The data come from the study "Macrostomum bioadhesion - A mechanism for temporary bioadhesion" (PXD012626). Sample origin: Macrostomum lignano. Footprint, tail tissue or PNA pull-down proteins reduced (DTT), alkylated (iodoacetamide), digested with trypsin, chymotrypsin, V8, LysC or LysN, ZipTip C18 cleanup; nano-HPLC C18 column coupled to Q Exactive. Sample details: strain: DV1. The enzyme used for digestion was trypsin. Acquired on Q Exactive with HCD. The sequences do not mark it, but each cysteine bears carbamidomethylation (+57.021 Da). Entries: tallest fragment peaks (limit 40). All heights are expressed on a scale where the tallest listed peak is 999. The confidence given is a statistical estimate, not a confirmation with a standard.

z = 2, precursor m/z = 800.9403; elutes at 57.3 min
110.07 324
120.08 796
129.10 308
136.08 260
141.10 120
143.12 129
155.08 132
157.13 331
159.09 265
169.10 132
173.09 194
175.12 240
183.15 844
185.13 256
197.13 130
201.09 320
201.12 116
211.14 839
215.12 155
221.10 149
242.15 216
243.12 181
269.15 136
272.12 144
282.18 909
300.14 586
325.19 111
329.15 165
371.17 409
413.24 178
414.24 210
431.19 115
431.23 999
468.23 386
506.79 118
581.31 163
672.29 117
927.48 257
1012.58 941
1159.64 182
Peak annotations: 175.12 = y1 | 1012.58 = y9 | 506.79 = y9++ | 1159.64 = y10 | 201.09 = b2 | 272.12 = b3 | 329.15 = b4 | 414.24 = y7-NH3++ | 173.09 = a2 | 242.15 = int. AGL | 120.08 = imm F
Interpretation: AEAGLFPASELLNLR
Estimated probability: 85%
Lower-ranked matches: something else, 15%
PTMs: none
Elemental formula: C72H117N19O22
Calculated mass: 1599.8621 Da
Mass error: +2.5 ppm
Intensity explained: 28%
Cleavages seen: 6 of 14
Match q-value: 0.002
Observed mass: 1599.866 Da
Cleavage: one end was not made by the enzyme